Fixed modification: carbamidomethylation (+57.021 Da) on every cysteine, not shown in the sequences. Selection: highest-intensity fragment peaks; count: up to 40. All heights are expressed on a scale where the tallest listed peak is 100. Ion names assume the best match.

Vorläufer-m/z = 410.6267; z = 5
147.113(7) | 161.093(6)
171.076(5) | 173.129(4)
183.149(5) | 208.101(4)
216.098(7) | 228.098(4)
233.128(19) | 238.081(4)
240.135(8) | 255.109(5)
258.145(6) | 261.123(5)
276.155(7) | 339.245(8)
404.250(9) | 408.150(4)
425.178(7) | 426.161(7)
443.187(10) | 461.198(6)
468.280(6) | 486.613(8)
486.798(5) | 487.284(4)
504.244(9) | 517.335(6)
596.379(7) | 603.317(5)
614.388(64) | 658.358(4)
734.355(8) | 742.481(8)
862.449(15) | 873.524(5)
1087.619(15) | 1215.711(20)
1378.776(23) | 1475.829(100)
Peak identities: y(1) (147.113), y(2) (276.155), y(3) (404.250), y(4) (517.335), y(5) (614.388), y(6) (742.481), y(7) (873.524), y(8)++ (486.798), y(9) (1087.619), y(10) (1215.711), y(11) (1378.776), y(12) (1475.829), b(5) (461.198), y(2)-H2O (258.145), y(5)-H2O (596.379), b(2)-H2O (171.076), b(5)-H2O (443.187), a(2) (161.093), int SQ (216.098), int PY-CO (233.128), int PY (261.123), int PLKE (468.280), int PYKD (504.244), int PYKDV (603.317), int PYKDVM (734.355)
Leading candidate: TSQGSLPYKDVMKPLKEK
Match probability: 99%
Error: -0.2 ppm | Matched intensity: 80% | Bonds covered: 13 of 17 | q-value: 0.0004 | Protein match: Uncharacterized protein (NEMVEDRAFT_v1g247592, A7SV43) | Protein positions: 1249-1266 | Measured neutral mass: 2048.097 Da | Residues whose order the peaks leave open: T1-S5

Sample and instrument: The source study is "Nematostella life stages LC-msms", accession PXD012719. Species: Nematostella vectensis. Eggs dejellied with cysteine; lysis in 8 M urea/ammonium bicarbonate, DTT/iodoacetamide, trypsin digestion, C18 StageTip desalting; nanoUHPLC 180-min gradient on 50 cm PepMap C18, Q Exactive Plus, data-dependent top-15 HCD. The proteins underwent trypsin digestion. Charge deconvolution was applied to those fragments whose charge was readable.